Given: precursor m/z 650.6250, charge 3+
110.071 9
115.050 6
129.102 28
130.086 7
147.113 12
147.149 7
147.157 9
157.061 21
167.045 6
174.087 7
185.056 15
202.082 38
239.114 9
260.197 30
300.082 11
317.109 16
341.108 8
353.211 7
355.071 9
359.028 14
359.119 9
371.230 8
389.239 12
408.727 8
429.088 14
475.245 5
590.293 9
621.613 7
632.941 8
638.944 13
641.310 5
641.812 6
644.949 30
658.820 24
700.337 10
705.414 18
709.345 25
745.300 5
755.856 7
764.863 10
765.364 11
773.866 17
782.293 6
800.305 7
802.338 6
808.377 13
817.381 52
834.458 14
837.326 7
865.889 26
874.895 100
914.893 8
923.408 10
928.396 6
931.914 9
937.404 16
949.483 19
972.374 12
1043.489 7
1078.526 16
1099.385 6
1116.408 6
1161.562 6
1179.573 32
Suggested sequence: SNDSETHTEDESTKELK
Chance of being right: 0.99
Modifications: none
Molecular formula: C77H124N22O37
Matched intensity: 77%
Source protein: Condensin complex subunit 2 (BRN1, P38170)
Taxon: Saccharomyces cerevisiae
Measured neutral mass: 1948.853 Da
Order not shown by the fragments: S12-K14
Explained peaks: immonium H at 110.071, y1-H2O at 129.102, y1-NH3 at 130.086, y1 at 147.113, a2 at 174.087, b2-NH3 at 185.056, b2 at 202.082, internal TH at 239.114, y2 at 260.197, b3-NH3 at 300.082, b3 at 317.109, y6^2+ at 353.211, y3-H2O at 371.230, y3 at 389.239, y7-H2O^2+ at 408.727, y8^2+ at 475.245, y10^2+ at 590.293, y16^3+ at 621.613, p-NH3^3+ at 644.949, y11^2+ at 658.820, y12-H2O^2+ at 700.337, y6 at 705.414, y12^2+ at 709.345, y13-H2O^2+ at 764.863, y13-H2O^2+ isotope at 765.364, y13^2+ at 773.866, y14-H2O^2+ at 808.377, y14^2+ at 817.381, y7 at 834.458, b15-NH3^2+ at 837.326, y15-H2O^2+ at 865.889, y15^2+ at 874.895, y16-NH3^2+ at 923.408, y16^2+ at 931.914, y8 at 949.483, y9 at 1078.526, b10-NH3 at 1099.385, b10 at 1116.408, y10-H2O at 1161.562, y10 at 1179.573

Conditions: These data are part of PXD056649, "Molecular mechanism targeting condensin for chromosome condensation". Sample: Saccharomyces cerevisiae. Experimental condition: material: recombinant full-length Sgo1 with condensin holo-complex; treatment: BS3 crosslinking; extract: gel band, GluC then trypsin digest. Digestion enzyme: trypsin. MS/MS acquired on Orbitrap Fusion Lumos.